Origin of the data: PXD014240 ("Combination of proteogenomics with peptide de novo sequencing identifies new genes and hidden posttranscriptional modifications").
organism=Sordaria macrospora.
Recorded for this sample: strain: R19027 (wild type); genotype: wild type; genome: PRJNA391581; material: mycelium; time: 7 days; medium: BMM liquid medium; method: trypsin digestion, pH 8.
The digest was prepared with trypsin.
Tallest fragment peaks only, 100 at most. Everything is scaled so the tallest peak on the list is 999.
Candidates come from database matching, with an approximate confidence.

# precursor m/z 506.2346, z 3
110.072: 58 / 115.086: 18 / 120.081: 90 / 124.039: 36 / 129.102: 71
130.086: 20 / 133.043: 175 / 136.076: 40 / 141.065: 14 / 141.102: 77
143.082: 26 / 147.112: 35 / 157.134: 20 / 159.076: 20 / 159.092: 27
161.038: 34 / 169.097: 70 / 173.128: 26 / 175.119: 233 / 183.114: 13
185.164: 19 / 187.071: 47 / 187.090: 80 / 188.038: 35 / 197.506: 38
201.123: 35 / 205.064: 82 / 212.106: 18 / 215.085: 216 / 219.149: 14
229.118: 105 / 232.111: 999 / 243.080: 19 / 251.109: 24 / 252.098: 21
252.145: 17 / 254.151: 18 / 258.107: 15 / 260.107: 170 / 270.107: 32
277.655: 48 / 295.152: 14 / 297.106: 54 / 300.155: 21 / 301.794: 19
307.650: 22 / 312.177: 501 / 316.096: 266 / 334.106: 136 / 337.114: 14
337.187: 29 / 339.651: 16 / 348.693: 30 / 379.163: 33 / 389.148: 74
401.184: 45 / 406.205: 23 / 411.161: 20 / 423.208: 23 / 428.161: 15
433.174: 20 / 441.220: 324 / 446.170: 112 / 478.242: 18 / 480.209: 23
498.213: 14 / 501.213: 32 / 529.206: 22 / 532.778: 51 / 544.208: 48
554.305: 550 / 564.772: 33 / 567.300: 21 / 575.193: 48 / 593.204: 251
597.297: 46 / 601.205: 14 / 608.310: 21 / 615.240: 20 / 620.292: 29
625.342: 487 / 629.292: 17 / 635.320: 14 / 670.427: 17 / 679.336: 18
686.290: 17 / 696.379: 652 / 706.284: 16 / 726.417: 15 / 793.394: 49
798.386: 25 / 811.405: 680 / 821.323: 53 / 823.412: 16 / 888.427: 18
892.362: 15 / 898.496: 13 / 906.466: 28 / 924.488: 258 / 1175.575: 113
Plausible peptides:
#1 C(+57.02)VEGM(+15.99)IDAALEHR - 0.99
Mods: carbamidomethylation on C1 and oxidation on M5
Calculated mass: 1515.6810 Da
Intensity explained: 79%
Backbone bonds with an ion: 11 of 12
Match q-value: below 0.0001
Organism: Sordaria macrospora
Order not fixed by the main ion series: C1-V2
Peaks accounted for: 232.111 -> a2, 811.405 -> y7, 696.379 -> y6, 554.305 -> y4, 312.177 -> y2, 625.342 -> y5, 441.220 -> y3, 316.096 -> EGM(+15.99)-H2O internal, 924.488 -> y8, 593.204 -> b5, 175.119 -> y1, 133.043 -> a1, 260.107 -> b2, 334.106 -> EGM(+15.99) internal, 446.170 -> b4, 229.118 -> VE internal, 205.064 -> GM(+15.99) internal, 389.148 -> b3, 110.072 -> immonium H, 821.323 -> b7, 532.778 -> y10-CH4SO 2+, 793.394 -> y7-H2O, 277.655 -> y4 2+, 575.193 -> b5-H2O, 187.071 -> EG internal, 597.297 -> y11-CH4SO 2+, 201.123 -> VE-CO internal, 564.772 -> y10 2+, 348.693 -> y6 2+, 620.292 -> y11-H2O 2+, 143.082 -> AA internal, 423.208 -> y3-H2O, 406.205 -> y7 2+, 529.206 -> b5-CH4SO, 300.155 -> IDA internal, 608.310 -> y5-NH3, 159.076 -> EG-CO internal, 433.174 -> VEGM(+15.99) internal, 115.086 -> AA-CO internal, 212.106 -> y3-H2O 2+, 629.292 -> y11 2+, 706.284 -> b6, 428.161 -> b4-H2O, 892.362 -> b8, 258.107 -> DAA internal, 295.152 -> y2-NH3